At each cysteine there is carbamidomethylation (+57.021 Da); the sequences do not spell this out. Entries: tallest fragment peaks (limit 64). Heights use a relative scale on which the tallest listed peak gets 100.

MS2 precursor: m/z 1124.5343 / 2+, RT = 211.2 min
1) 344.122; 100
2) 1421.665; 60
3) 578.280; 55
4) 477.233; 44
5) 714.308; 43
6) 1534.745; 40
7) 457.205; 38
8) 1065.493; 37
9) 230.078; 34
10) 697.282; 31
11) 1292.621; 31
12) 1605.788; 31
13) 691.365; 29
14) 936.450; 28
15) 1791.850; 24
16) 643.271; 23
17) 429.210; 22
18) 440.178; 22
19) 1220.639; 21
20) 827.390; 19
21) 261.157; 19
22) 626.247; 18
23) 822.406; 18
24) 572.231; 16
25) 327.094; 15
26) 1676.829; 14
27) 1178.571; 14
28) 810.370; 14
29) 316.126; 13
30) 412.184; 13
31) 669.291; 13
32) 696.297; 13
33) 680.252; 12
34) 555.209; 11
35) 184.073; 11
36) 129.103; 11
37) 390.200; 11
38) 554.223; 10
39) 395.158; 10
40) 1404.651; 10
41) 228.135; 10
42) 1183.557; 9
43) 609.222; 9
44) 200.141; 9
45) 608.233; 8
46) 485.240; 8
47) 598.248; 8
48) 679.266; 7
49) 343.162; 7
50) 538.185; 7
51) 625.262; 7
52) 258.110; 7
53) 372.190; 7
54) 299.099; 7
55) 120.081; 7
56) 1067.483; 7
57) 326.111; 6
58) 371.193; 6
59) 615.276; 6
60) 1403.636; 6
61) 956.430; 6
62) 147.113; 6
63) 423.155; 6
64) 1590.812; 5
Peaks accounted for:
147.113 → y1 +K
261.157 → y2 +N
390.200 → y3 +E
477.233 → y4 +S
578.280 → y5 +T
691.365 → y6 +L
822.406 → y7 +M
936.450 → y8 +N
1065.493 → y9 +E
1178.571 → y10 +I
1292.621 → y11 +N
1421.665 → y12 +E
1534.745 → y13 +I
1605.788 → y14 +A
1676.829 → y15 +A
1791.850 → y16 +D
230.078 → b2 +NN[+0.9840]
344.122 → b3 +N
457.205 → b4 +I
572.231 → b5 +D
643.271 → b6 +A
714.308 → b7 +A
827.390 → b8 +I
956.430 → b9 +E
1183.557 → b11 +NI
129.103 → y1-H2O
372.190 → y3-H2O
326.111 → b3-H2O
327.094 → b3-NH3
440.178 → b4-NH3
554.223 → b5-H2O
555.209 → b5-NH3
625.262 → b6-H2O
626.247 → b6-NH3
696.297 → b7-H2O
697.282 → b7-NH3
810.370 → b8-NH3
316.126 → a3
429.210 → a4
615.276 → a6
200.141 → internal-NI-CO
228.135 → internal-NI
258.110 → internal-DAA
343.162 → internal-N[+0.9840]NI
371.193 → internal-IDAA
Assignment: NN[+0.9840]NIDAAIENIENMLTSENK (prob. 0.70) / N[+0.9840]NNIDAAIENIENMLTSENK (prob. 0.30)
The fragments leave the site open.
Protein match: Leucine-rich PPR motif-containing protein, mitochondrial (LRPPRC, P42704)

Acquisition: The biological material was derived from Homo sapiens. The digestion used trypsin. Fragmentation type: HCD.